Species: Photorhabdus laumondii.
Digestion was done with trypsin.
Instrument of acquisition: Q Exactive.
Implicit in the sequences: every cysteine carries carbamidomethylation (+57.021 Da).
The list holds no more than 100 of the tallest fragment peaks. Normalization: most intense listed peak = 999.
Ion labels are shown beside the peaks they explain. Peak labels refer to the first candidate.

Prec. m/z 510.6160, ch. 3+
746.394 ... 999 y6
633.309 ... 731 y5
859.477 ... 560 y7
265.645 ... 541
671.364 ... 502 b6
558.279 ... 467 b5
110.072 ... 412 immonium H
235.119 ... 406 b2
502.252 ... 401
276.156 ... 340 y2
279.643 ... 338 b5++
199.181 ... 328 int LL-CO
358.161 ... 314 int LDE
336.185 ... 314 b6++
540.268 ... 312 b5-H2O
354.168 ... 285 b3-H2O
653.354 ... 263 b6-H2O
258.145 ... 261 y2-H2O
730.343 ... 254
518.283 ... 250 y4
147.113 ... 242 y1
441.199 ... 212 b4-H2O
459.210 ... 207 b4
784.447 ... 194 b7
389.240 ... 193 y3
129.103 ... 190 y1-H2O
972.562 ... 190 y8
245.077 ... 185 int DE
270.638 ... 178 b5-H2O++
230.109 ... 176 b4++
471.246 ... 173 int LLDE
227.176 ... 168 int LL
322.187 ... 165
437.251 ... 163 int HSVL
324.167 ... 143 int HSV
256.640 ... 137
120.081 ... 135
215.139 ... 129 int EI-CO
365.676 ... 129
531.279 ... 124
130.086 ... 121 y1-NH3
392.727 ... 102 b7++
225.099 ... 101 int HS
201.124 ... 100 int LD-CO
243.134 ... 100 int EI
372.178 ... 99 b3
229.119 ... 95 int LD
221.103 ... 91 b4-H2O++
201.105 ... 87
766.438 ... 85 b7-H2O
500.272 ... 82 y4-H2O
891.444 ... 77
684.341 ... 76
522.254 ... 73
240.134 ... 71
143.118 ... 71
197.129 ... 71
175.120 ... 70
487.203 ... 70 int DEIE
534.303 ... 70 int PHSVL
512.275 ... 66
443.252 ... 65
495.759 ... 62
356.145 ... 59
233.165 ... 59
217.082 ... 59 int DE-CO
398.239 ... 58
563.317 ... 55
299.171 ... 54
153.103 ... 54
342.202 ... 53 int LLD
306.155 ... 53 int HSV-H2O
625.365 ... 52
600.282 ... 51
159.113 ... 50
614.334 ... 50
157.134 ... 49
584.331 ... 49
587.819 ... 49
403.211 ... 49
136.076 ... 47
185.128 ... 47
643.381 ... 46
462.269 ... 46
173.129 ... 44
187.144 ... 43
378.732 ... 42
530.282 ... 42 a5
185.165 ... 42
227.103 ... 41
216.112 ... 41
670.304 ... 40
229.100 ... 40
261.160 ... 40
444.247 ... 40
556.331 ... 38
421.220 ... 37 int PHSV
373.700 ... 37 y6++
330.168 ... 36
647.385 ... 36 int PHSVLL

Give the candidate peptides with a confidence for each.
HPHSVLLLDEIEK, 0.99

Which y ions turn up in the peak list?
y1, y2, y3, y4, y5, y6, y7 and y8.